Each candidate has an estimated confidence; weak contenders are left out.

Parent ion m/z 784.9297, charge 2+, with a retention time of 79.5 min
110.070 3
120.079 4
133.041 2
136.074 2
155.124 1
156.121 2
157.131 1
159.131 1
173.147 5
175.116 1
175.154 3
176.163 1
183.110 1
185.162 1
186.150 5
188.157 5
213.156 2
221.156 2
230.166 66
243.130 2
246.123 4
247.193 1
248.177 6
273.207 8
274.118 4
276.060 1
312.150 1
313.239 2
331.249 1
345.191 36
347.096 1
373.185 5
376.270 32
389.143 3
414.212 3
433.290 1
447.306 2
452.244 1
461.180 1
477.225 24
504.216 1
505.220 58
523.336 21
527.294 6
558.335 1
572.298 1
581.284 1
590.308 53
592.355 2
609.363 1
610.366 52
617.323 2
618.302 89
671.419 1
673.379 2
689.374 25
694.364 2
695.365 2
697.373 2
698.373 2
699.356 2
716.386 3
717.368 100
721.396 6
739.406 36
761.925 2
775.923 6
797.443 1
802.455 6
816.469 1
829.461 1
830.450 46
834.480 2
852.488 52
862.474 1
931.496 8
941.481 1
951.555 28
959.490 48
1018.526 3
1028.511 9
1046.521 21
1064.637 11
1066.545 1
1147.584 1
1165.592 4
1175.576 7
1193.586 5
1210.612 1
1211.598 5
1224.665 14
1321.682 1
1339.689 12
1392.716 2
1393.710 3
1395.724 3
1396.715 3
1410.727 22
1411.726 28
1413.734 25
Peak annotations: 717.368 b4, 618.302 b3, 230.166 whole tag, 505.220 b2, 590.308 a3, 610.366 y3, 852.488 y5, 959.490 b6, 830.450 b5, 345.191 b1, 739.406 y4, 376.270 y1, 951.555 y6, 689.374 a4, 477.225 a2, 1046.521 b7, 523.336 y2, 1224.665 y8, 1064.637 y7, 1028.511 b7-18, 931.496 a6, 1175.576 b8-18, 802.455 a5, 721.396 y4-18, 775.923 parent-18^2+, 373.185 int. C(+57.02)LV, 1193.586 b8, 274.118 int. C(+57.02)L, 1165.592 a8, 120.079 F immonium, 246.123 int. C(+57.02)L-28, 1018.526 a7, 213.156 int. LV, 699.356 b4-18, 834.480 y5-18, 243.130 int. LE, 592.355 y3-18, 133.041 C(cam) immonium, 941.481 b6-18, 185.162 int. LV-28
Possible peptides:
- (+229.16)-DC(+57.02)LVLESFK(+229.16) (99%)
Error: -15.1 ppm; Cleavages seen: 8 of 8; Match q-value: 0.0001; Taxon: Mus musculus; Measured neutral mass: 1567.845 Da; Order not shown by the fragments: none

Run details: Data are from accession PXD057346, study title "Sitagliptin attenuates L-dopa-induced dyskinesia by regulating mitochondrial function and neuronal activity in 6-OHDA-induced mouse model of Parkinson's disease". Source organism: Mus musculus. Sample details: run type: fraction series; material: striatum; mixed conditions: vehicle + L-dopa and sitagliptin + L-dopa; fraction: fraction 01. The digestion used trypsin. Acquisition: HCD on Orbitrap Exploris 240.